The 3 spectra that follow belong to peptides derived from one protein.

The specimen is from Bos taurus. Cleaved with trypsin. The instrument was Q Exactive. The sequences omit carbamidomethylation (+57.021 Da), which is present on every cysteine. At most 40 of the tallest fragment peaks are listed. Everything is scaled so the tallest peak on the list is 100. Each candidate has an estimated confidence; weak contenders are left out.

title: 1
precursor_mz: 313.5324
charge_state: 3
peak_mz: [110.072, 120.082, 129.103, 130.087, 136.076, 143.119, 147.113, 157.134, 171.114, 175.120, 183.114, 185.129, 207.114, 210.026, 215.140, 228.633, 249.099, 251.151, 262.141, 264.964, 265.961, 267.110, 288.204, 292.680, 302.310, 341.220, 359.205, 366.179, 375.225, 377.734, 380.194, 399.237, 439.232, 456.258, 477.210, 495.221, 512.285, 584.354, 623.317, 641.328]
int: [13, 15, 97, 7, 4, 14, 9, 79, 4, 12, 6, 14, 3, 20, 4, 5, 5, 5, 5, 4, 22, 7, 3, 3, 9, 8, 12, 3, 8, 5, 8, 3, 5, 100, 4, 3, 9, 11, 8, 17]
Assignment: ALGLKPPSR (99%)
Annotated peaks: 143.119 = int LG-CO, 157.134 = a2, 171.114 = int LG, 175.120 = y1, 185.129 = b2, 228.633 = y4^2+, 292.680 = y5^2+, 359.205 = y3, 377.734 = y7^2+, 439.232 = y4-NH3, 456.258 = y4, 584.354 = y5

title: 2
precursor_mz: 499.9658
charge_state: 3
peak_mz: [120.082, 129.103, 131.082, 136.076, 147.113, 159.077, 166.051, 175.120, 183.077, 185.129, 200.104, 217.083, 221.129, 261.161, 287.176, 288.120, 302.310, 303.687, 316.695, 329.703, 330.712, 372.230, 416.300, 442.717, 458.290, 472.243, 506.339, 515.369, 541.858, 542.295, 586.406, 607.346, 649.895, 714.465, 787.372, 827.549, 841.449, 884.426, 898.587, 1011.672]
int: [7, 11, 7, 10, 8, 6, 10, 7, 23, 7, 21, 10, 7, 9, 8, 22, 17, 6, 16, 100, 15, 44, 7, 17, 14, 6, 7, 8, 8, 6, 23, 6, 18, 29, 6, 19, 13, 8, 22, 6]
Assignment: AQTDALALQAVLRK (99%)
Annotated peaks: 129.103 = y1-H2O, 147.113 = y1, 183.077 = b2-NH3, 200.104 = b2, 288.120 = int TDA, 416.300 = y3, 506.339 = y9^2+, 515.369 = y4, 541.858 = y10^2+, 586.406 = y5, 649.895 = y12^2+, 714.465 = y6, 827.549 = y7, 898.587 = y8, 1011.672 = y9

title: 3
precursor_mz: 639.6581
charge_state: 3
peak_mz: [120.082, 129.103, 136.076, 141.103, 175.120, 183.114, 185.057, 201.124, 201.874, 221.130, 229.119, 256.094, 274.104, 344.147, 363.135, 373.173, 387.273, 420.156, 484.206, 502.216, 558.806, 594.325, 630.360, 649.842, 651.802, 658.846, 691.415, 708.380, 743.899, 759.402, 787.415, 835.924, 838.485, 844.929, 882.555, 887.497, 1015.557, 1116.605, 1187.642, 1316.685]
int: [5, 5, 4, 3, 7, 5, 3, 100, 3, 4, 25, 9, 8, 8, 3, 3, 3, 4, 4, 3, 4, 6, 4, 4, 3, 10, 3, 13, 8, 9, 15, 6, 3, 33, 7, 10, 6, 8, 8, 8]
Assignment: DLDSAVEATQKENEVLR (99%)
Annotated peaks: 175.120 = y1, 201.124 = a2, 229.119 = b2, 256.094 = int DSA-H2O, 274.104 = int DSA, 344.147 = b3, 373.173 = int DSAV, 387.273 = y3, 484.206 = b5-H2O, 502.216 = b5, 558.806 = y9^2+, 594.325 = y10^2+, 630.360 = y5, 649.842 = y11-H2O^2+, 658.846 = y11^2+, 708.380 = y12^2+, 743.899 = y13^2+, 759.402 = y6, 787.415 = y14^2+, 835.924 = y15-H2O^2+, 844.929 = y15^2+, 887.497 = y7, 1015.557 = y8, 1116.605 = y9, 1187.642 = y10, 1316.685 = y11

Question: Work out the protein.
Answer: TACC3 protein (TACC3, A6QL93).

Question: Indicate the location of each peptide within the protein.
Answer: ALGLKPPSR (326-334), DLDSAVEATQKENEVLR (615-631), AQTDALALQAVLRK (761-774).

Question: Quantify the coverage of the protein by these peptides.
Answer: 40 of 810 residues (5%).